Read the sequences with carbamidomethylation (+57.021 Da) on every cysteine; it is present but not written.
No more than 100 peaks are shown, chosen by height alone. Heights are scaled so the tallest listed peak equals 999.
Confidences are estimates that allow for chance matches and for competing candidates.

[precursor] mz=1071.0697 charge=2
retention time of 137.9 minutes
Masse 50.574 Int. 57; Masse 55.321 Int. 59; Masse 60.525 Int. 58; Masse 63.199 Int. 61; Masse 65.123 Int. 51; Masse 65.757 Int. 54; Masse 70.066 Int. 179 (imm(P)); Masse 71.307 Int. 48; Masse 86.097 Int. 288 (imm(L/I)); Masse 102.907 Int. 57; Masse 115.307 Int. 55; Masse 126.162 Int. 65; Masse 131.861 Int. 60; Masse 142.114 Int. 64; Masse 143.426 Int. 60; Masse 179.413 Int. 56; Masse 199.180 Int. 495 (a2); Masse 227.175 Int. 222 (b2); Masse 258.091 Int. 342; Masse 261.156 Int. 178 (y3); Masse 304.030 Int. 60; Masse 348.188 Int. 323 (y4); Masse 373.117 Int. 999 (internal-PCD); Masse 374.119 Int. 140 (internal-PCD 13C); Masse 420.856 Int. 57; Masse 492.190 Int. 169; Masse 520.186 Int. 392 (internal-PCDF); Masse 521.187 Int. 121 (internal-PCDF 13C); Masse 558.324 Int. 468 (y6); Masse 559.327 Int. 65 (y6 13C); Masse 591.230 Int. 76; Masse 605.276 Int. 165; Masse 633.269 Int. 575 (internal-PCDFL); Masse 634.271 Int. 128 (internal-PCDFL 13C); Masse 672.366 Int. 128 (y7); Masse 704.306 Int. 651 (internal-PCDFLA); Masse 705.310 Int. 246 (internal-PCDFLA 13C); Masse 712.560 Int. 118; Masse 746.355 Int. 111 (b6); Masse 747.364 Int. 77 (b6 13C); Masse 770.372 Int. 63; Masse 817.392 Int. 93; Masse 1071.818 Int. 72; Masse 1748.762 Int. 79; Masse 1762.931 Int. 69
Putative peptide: LIPCDFLAPVETLNPISGGK - 90%
Mods: only the fixed ones
Chemical formula: C97H157N23O29S
Precursor error: +0.5 ppm
Share of listed intensity explained: 73%
Backbone bonds with an ion: 6 of 19
Protein: Glucose-6-phosphate isomerase (CNAG_03916, J9VJ43)
Residues: 406-425
Species: Cryptococcus neoformans
Residues whose order the peaks leave open: P3-F6, L7-L13, P15-I16, G18-K20

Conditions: Species sampled: Cryptococcus neoformans VNI. Recorded for this sample: strain: clinical isolate 2807 (VNI); material: cytoplasmic protein extract of yeast cells; medium: minimal medium. The proteins had been digested by trypsin. Spectra were acquired on Q Exactive HF.